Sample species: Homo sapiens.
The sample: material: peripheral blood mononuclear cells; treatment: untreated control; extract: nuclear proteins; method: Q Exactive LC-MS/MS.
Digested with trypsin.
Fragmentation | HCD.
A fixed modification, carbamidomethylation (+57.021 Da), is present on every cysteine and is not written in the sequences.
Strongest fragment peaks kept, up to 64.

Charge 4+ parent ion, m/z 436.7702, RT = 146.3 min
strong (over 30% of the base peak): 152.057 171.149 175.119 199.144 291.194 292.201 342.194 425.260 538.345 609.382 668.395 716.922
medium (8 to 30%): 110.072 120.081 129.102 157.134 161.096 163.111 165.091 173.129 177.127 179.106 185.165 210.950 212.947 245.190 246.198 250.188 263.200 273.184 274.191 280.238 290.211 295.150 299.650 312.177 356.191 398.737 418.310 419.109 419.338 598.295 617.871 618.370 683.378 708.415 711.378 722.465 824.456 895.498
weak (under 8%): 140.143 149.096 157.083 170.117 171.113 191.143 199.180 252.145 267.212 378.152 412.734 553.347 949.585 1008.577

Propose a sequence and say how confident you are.
VVIPTERNLLALIHR [0.99]

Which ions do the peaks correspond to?
* 175.119 = y1 +R
* 312.177 = y2 +H
* 425.260 = y3 +I
* 538.345 = y4 +L
* 609.382 = y5 +A
* 722.465 = y6 +L
* 949.585 = y8 +NL
* 553.347 = y9 2+ +R
* 617.871 = y10 2+ +E
* 668.395 = y11 2+ +T
* 716.922 = y12 2+ +P
* 199.144 = b2 +VV
* 295.150 = y2-NH3
* 171.149 = a2
* 598.295 = PTERN internal
* 711.378 = PTERNL internal
* 110.072 = Imm-H
* 618.370 = y10 2+ M+1